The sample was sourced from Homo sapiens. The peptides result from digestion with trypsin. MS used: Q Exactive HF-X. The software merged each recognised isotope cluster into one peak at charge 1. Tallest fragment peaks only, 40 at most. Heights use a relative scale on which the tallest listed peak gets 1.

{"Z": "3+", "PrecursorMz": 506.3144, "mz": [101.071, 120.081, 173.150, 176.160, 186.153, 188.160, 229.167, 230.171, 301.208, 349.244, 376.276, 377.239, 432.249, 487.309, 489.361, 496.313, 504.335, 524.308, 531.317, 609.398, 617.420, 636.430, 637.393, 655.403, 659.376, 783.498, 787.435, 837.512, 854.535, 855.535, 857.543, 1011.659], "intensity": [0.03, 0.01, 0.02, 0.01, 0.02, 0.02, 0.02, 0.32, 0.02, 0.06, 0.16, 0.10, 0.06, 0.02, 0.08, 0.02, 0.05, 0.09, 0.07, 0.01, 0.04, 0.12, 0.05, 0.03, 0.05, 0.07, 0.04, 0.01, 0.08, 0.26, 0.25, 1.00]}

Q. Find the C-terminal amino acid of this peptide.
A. That is lysine (K).

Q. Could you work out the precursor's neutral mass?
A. 1515.921 Da, where the mass equals 3 times (m/z − 1.00728).

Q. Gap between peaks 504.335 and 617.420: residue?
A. Measured gap 113.085 versus residue mass 113.084: a match to leucine or isoleucine (L/I).

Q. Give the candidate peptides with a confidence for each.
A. (+229.16)-AMVQQLLQK(+229.16), probability 99%

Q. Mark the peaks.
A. 101.071 immonium Q; 230.171 cleaved tag; 301.208 b_1; 376.276 y_1; 432.249 b_2; 487.309 y_2-NH3; 504.335 y_2; 531.317 b_3; 617.420 y_3; 659.376 b_4; 787.435 b_5

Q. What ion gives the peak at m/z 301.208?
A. At m/z 301.208: b_1, corresponding to the first residue (A), charge 1+.